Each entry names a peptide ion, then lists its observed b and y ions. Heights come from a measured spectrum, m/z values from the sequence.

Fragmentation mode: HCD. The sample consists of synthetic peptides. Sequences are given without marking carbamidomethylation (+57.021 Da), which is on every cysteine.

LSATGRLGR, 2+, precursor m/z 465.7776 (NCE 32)
175.119: 1000 "y1" / 201.123: 343 "b2" / 232.140: 94 "y2" / 279.677: 41 "y5^2+" / 330.201: 68 "y6^2+" / 345.224: 148 "y3" / 365.720: 202 "y7^2+" / 373.208: 36 "b4" /
409.236: 654 "y8^2+" / 558.347: 88 "y5" / 586.331: 102 "b6" / 659.395: 106 "y6" / 730.432: 130 "y7" / 756.436: 212 "b8" / 817.464: 184 "y8"

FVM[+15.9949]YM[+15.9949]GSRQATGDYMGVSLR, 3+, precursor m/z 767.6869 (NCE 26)
175.119: 59 "y1" / 247.144: 368 "b2" / 375.235: 82 "y3" / 394.180: 362 "b3" / 531.325: 285 "y5" / 602.268: 62 "b10^2+" / 652.792: 68 "b11^2+" / 662.365: 217 "y6" /
727.364: 72 "y13^2+" / 738.816: 174 "b13^2+" / 770.880: 88 "y14^2+" / 799.391: 376 "y15^2+" / 825.429: 166 "y7" / 872.909: 259 "y16^2+" / 954.441: 1000 "y17^2+" / 997.477: 282 "y9" /
1027.958: 915 "y18^2+" / 1098.525: 209 "y10"

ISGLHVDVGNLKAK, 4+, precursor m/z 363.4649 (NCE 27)
147.113: 461 "y1" / 201.123: 167 "b2" / 218.150: 239 "y2" / 287.190: 110 "y5^2+" / 315.700: 296 "y6^2+" / 346.245: 370 "y3" / 360.877: 398 "y10^3+" / 365.235: 368 "y7^2+" /
398.572: 135 "y11^3+" / 417.579: 279 "y12^3+" / 446.589: 1000 "y13^3+" / 459.329: 464 "y4" / 540.812: 371 "y10^2+" / 573.372: 354 "y5" / 630.393: 757 "y6"

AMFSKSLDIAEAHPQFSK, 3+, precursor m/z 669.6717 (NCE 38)
147.113: 205 "y1" / 203.085: 260 "b2" / 234.145: 127 "y2" / 350.153: 66 "b3" / 372.195: 31 "y6^2+" / 381.213: 277 "y3" / 507.754: 28 "y9^2+" / 509.272: 69 "y4" /
564.296: 19 "y10^2+" / 597.297: 24 "b11^2+" / 606.325: 1000 "y5" / 678.351: 74 "y12^2+" / 743.383: 123 "y6" / 814.421: 103 "y7" / 880.423: 175 "b8" / 943.463: 114 "y8" /
993.507: 33 "b9" / 1014.500: 164 "y9" / 1127.584: 98 "y10" / 1242.611: 93 "y11" / 1442.727: 22 "y13"

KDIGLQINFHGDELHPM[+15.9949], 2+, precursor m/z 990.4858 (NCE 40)
166.053: 316 "y1" / 244.129: 254 "b2" / 263.106: 1000 "y2" / 357.213: 153 "b3" / 400.165: 75 "y3" / 414.235: 72 "b4" / 476.203: 13 "y8^2+" / 513.249: 16 "y4" /
527.319: 96 "b5" / 612.330: 16 "b11^2+" / 642.292: 21 "y5" / 655.377: 55 "b6" / 669.844: 46 "b12^2+" / 734.365: 38 "b13^2+" / 768.461: 28 "b7" / 812.383: 16 "y14^2+" /
814.340: 59 "y7" / 882.504: 27 "b8" / 951.399: 50 "y8" / 1029.573: 25 "b9" / 1166.632: 18 "b10" / 1338.680: 19 "b12"

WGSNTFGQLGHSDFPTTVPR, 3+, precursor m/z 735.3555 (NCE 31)
175.119: 258 "y1" / 186.124: 122 "y3^2+" / 244.108: 366 "b2" / 272.172: 494 "y2" / 331.140: 219 "b3" / 335.698: 188 "y6^2+" / 371.240: 106 "y3" / 472.288: 99 "y4" /
573.336: 104 "y5" / 578.791: 275 "y10^2+" / 607.302: 174 "y11^2+" / 663.844: 299 "y12^2+" / 670.388: 1000 "y6" / 756.384: 968 "y14^2+" / 817.457: 676 "y7" / 829.918: 793 "y15^2+" /
880.442: 461 "y16^2+" / 932.484: 451 "y8" / 937.463: 262 "y17^2+" / 980.979: 421 "y18^2+" / 991.463: 130 "b9" / 1009.490: 681 "y19^2+" / 1019.516: 479 "y9" / 1156.575: 320 "y10" /
1213.596: 353 "y11"

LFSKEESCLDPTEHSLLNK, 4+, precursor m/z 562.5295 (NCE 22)
147.113: 22 "y1" / 261.156: 205 "y2" / 261.160: 205 "b2" / 346.857: 14 "y9^3+" / 348.192: 9 "b3" / 367.690: 13 "b6^2+" / 422.894: 13 "y11^3+" / 476.238: 20 "y12^3+" /
491.221: 46 "b8^2+" / 505.249: 22 "y13^3+" / 519.783: 322 "y9^2+" / 547.763: 23 "b9^2+" / 574.356: 15 "y5" / 577.296: 126 "y10^2+" / 605.276: 65 "b10^2+" / 633.838: 98 "y11^2+" /
633.975: 28 "y16^3+" / 662.986: 1000 "y17^3+" / 662.987: 1000 "b17^3+" / 712.009: 369 "y18^3+" / 713.853: 28 "y12^2+" / 734.372: 16 "b6" / 757.369: 18 "y13^2+" / 886.412: 28 "y15^2+" /
981.435: 17 "b8"

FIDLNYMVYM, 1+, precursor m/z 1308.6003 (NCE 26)
313.122: 189 "y2" / 376.187: 518 "b3" / 603.314: 633 "b5" / 766.377: 962 "b6" / 897.417: 648 "b7" / 996.486: 1000 "b8" / 1159.549: 316 "b9"

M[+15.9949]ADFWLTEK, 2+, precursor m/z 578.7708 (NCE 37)
147.113: 554 "y1" / 219.080: 487 "b2" / 276.155: 341 "y2" / 334.107: 263 "b3" / 377.203: 1000 "y3" / 412.221: 6 "y6^2+" / 481.175: 62 "b4" / 490.287: 518 "y4" /
667.254: 19 "b5" / 676.366: 239 "y5" / 780.339: 6 "b6" / 823.435: 149 "y6" / 938.462: 128 "y7" / 1009.499: 60 "y8"

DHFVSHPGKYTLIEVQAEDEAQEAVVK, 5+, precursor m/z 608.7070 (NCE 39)
147.113: 578 "y1" / 173.128: 112 "y3^2+" / 246.181: 379 "y2" / 253.093: 1000 "b2" / 337.198: 32 "y6^2+" / 345.250: 121 "y3" / 362.164: 77 "b6^2+" / 400.162: 489 "b3" /
416.287: 231 "y4" / 439.201: 46 "b8^2+" / 499.230: 244 "b4" / 503.249: 26 "b9^2+" / 542.275: 98 "b14^3+" / 545.329: 282 "y5" / 559.272: 45 "y10^2+" / 575.298: 81 "b15^3+" /
586.262: 134 "b5" / 635.304: 127 "b11^2+" / 673.388: 277 "y6" / 691.846: 176 "b12^2+" / 723.321: 165 "b6" / 744.425: 308 "y7" / 748.388: 177 "b13^2+" / 812.910: 154 "b14^2+" /
862.444: 55 "b15^2+" / 873.468: 40 "y8" / 988.495: 80 "y9"

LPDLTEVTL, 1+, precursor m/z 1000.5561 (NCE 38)
211.144: 67 "b2" / 233.150: 43 "y2" / 326.171: 1000 "b3" / 439.255: 79 "b4" / 540.303: 53 "b5" / 669.345: 66 "b6" / 768.414: 10 "b7"

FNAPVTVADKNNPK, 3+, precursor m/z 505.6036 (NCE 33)
147.113: 506 "y1" / 244.166: 265 "y2" / 262.119: 671 "b2" / 333.156: 62 "b3" / 358.208: 86 "y3" / 443.243: 127 "y8^2+" / 472.251: 123 "y4" / 493.767: 373 "y9^2+" /
522.280: 84 "b10^2+" / 529.277: 50 "b5" / 591.828: 1000 "y11^2+" / 627.346: 390 "y12^2+" / 630.325: 279 "b6" / 636.323: 76 "b12^2+" / 684.367: 78 "y13^2+" / 684.849: 140 "b13^2+" /
715.373: 228 "y6" / 786.410: 573 "y7" / 885.479: 275 "y8" / 986.527: 488 "y9" / 1085.595: 88 "y10" / 1182.648: 71 "y11"

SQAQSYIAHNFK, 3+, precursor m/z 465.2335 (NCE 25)
147.113: 35 "y1" / 216.098: 562 "b2" / 273.145: 26 "y4^2+" / 287.135: 140 "b3" / 294.181: 33 "y2" / 308.664: 32 "y5^2+" / 365.206: 50 "y6^2+" / 408.224: 92 "y3" /
415.194: 14 "b4" / 446.737: 41 "y7^2+" / 490.253: 222 "y8^2+" / 502.226: 22 "b5" / 545.283: 278 "y4" / 550.760: 5 "b10^2+" / 554.283: 118 "y9^2+" / 589.801: 1000 "y10^2+" /
616.320: 398 "y5" / 653.831: 26 "y11^2+" / 665.289: 26 "b6" / 729.404: 198 "y6" / 892.468: 101 "y7" / 979.500: 299 "y8"